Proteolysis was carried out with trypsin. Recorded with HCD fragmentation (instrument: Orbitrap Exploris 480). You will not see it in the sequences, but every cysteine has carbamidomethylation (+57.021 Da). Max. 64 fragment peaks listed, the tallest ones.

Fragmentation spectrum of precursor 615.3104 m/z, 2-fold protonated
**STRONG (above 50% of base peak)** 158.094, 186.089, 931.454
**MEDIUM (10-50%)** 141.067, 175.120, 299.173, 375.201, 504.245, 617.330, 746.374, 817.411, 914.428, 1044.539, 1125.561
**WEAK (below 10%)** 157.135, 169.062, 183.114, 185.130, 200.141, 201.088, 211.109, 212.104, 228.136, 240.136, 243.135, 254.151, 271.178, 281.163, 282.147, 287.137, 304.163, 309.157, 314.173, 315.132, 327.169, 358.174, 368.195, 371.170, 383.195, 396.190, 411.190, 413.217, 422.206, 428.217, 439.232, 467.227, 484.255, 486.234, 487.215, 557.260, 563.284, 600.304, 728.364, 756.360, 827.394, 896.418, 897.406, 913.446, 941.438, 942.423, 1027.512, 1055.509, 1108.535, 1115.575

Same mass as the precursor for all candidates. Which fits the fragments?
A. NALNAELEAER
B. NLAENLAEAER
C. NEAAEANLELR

NALNAELEAER, choice A.

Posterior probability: 0.99
Peak annotations:
* 175.120 = y1
* 304.163 = y2
* 375.201 = y3
* 504.245 = y4
* 617.330 = y5
* 746.374 = y6
* 817.411 = y7
* 931.454 = y8
* 1044.539 = y9
* 1115.575 = y10
* 186.089 = b2
* 299.173 = b3
* 413.217 = b4
* 484.255 = b5
* 1055.509 = b10
* 287.137 = y2-NH3
* 358.174 = y3-NH3
* 486.234 = y4-H2O
* 487.215 = y4-NH3
* 600.304 = y5-NH3
* 728.364 = y6-H2O
* 913.446 = y8-H2O
* 914.428 = y8-NH3
* 1027.512 = y9-NH3
* 169.062 = b2-NH3
* 281.163 = b3-H2O
* 282.147 = b3-NH3
* 396.190 = b4-NH3
* 467.227 = b5-NH3
* 158.094 = a2
* 271.178 = a3
* 157.135 = int(AL-CO)
* 185.130 = int(AL)
* 200.141 = int(LN-CO)
* 201.088 = int(AE)
* 228.136 = int(LN)
* 243.135 = int(EL)
* 314.173 = int(AEL)
* 315.132 = int(NAE)
* 428.217 = int(LNAE)